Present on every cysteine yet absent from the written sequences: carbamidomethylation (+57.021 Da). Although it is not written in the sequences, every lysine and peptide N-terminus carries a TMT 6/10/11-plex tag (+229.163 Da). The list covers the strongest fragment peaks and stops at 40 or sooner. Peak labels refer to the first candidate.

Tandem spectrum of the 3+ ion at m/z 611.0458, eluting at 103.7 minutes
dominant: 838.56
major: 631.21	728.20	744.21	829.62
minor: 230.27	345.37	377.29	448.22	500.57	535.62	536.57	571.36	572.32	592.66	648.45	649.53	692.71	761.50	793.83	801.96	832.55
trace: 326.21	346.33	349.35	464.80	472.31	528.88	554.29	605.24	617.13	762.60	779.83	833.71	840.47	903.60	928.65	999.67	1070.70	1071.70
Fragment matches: y3 +VAR (345.37) | y5 +PE (571.36) | y6 +K (928.65) | y7 +A (999.67) | y7++ (500.57) | y8 +A (1070.70) | y8++ (535.62) | y9++ +I (592.66) | y11++ +SL (692.71) | y12++ +A (728.20) | b1 +F (377.29) | b2 +A (448.22) | b4 +SL (648.45) | b5 +I (761.50) | b6 +A (832.55) | b7 +A (903.60) | b8++ +K (631.21) | b10++ +PE (744.21) | b11++ +V (793.83) | y5-NH3 (554.29) | precursor-H2O+++ (605.24) | y5 M+1 (572.32) | b4 M+1 (649.53) | b5 M+1 (762.60) | b6 M+1 (833.71) | y8 M+1 (1071.70)
Interpretation: FASLIAAKPEVAR
ID confidence: 0.99
Lower-ranked matches: nothing close
Molecular formula: C79[13C]8H145N19[15N]2O21 | Calculated monoisotopic mass: 1830.1133 Da | Precursor error: +1.2 ppm | Bond coverage: 9 of 12 | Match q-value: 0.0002 | Observed mass: 1830.116 Da | Stretches of unproven order: S3-L4, P9-E10, A12-R13

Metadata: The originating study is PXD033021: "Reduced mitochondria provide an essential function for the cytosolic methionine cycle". Source species: Paratrimastix pyriformis. Experimental condition: material: cells; tmt channels: differential centrifugation subcellular fractions (LOPIT). Protease: trypsin. Note that the data were acquired on Orbitrap Fusion with CID fragmentation. Fragment m/z values are accurate only to about 0.5.